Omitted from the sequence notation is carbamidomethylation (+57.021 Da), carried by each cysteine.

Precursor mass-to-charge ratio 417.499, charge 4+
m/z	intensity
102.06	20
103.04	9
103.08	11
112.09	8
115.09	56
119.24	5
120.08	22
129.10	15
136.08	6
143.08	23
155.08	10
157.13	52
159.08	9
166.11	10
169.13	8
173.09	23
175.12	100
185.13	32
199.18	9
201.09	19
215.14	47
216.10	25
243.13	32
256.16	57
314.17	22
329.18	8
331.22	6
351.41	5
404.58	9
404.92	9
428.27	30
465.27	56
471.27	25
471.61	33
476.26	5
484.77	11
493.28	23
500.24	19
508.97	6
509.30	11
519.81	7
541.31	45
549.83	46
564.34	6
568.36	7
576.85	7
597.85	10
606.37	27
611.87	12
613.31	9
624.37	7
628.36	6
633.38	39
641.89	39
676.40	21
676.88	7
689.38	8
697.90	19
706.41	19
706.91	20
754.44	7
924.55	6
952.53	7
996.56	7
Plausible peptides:
- AALEALLGRLQAERR (0.99)
Formula: C71H127N25O21 | Theoretical neutral mass: 1665.9638 Da | Species: Homo sapiens | Precursor neutral mass: 1665.967 Da
Interpreted peaks: 102.06 -> E immonium; 112.09 -> R-17 immonium; 115.09 -> a2; 143.08 -> b2; 157.13 -> int(AL-28); 166.11 -> y2^2+; 173.09 -> int(EA-28); 175.12 -> y1; 185.13 -> int(AL); 201.09 -> int(EA); 215.14 -> int(LE-28); 243.13 -> int(LE); 256.16 -> b3; 314.17 -> int(ALE); 331.22 -> y2; 404.58 -> y10^3+; 404.92 -> y10^3+ iso1; 428.27 -> y11^3+; 471.27 -> y12^3+; 471.61 -> y12^3+ iso1; 484.77 -> y8-17^2+; 493.28 -> y8^2+; 508.97 -> y13^3+; 541.31 -> y9-17^2+; 549.83 -> y9^2+; 597.85 -> y10-17^2+; 606.37 -> y10^2+; 633.38 -> y11-17^2+; 641.89 -> y11^2+; 697.90 -> y12-17^2+; 706.41 -> y12^2+; 706.91 -> y12^2+ iso1; 754.44 -> y6-18

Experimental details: Derived from Homo sapiens. Sample details: material: prostate tissue, FFPE radical prostatectomy; extract: whole cell protein extract, FASP digest; method: super-SILAC spike-in, SAX fractionation, Q Exactive. Protease: trypsin. The fragments were produced by HCD.